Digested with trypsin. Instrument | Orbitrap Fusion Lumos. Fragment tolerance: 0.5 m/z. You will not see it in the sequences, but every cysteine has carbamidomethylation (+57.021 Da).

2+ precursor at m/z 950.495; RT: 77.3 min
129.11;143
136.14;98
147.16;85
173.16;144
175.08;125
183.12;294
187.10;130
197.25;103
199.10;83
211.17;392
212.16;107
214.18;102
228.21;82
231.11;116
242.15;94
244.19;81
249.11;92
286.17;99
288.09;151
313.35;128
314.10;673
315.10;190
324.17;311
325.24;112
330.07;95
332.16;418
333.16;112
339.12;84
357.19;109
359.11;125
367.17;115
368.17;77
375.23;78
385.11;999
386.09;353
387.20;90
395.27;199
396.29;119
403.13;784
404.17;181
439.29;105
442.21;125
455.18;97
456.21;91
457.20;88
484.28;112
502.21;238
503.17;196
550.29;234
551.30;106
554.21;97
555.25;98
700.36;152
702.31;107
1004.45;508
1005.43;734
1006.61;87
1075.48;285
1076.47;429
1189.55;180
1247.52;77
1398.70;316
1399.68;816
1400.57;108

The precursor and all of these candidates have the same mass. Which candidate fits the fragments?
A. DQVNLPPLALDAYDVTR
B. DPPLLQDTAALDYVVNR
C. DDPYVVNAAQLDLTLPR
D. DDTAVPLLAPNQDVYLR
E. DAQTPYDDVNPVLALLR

DDTAVPLLAPNQDVYLR (D). Matched b and y fragment ions: 5 for A, 1 for B, 3 for C, 12 for D and 6 for E.

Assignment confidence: 0.99
Peak annotations: 175.08 y1+; 288.09 y2+; 550.29 y4+; 1004.45 y8+; 1075.48 y9+; 1398.70 y12+; 231.11 b2+; 332.16 b3+; 403.13 b4+; 502.21 b5+; 314.10 b3-H2O+; 385.11 b4-H2O+; 375.23 a4+; 136.14 imm. Y; 386.09 b4-H2O+ iso1; 404.17 b4+ iso1; 551.30 y4+ iso1